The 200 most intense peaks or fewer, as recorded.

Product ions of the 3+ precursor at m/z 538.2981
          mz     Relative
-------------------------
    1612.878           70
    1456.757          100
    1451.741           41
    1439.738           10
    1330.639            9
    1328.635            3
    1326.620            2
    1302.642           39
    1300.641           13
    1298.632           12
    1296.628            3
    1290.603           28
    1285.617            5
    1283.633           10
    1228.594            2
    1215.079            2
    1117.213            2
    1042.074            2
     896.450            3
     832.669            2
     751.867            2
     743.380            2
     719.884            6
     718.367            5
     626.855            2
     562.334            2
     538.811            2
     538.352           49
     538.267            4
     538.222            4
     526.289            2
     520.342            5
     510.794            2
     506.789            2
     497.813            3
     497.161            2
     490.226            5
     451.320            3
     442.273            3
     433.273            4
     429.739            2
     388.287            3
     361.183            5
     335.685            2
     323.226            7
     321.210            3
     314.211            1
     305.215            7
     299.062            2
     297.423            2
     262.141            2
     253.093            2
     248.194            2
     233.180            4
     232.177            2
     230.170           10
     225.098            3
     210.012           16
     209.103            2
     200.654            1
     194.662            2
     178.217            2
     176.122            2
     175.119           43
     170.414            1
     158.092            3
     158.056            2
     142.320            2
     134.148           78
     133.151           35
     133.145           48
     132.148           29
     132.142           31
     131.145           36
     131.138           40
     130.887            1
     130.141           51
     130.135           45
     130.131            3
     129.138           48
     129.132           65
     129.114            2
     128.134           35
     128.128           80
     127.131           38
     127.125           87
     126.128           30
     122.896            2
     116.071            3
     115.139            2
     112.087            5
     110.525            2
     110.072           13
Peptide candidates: {"[TMTpro]-QEK[TMTpro]EEADR": "very likely, 90%"}
Chemical formula: C55[13C]14H115N15[15N]4O24
Calculated mass: 1611.8713 Da
Share of listed intensity explained: 67%
Bonds covered: 6 of 7
Species: Python bivittatus
Measured neutral mass: 1611.872 Da
Stretches of unproven order: A6-D7
What each peak is:
112.087	immonium R-NH3
126.128	reporter
127.125	reporter
127.131	reporter
128.128	reporter
128.134	reporter
129.114	immonium R
129.132	reporter
129.138	reporter
130.131	reporter
130.135	reporter
130.141	reporter
131.138	reporter
131.145	reporter
132.142	reporter
132.148	reporter
133.145	reporter
133.151	reporter
134.148	reporter
158.092	y1-NH3
175.119	y1
176.122	y1 iso1
305.215	intact tag
361.183	y3
433.273	b1
490.226	y4
497.813	b3²⁺
526.289	y6²⁺
562.334	b4²⁺
626.855	b5²⁺
719.884	b7²⁺
1612.878	precursor

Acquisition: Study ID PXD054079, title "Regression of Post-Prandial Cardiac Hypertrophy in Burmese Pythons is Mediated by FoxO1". Organism: Python bivittatus. Conditions of this sample: material: heart ventricle tissue; mixed: pooled feeding timepoints (TMT multiplex). Proteolysis was carried out with trypsin. The measurements were made on Q Exactive HF-X. Note that fragments of known charge are reported as if singly charged.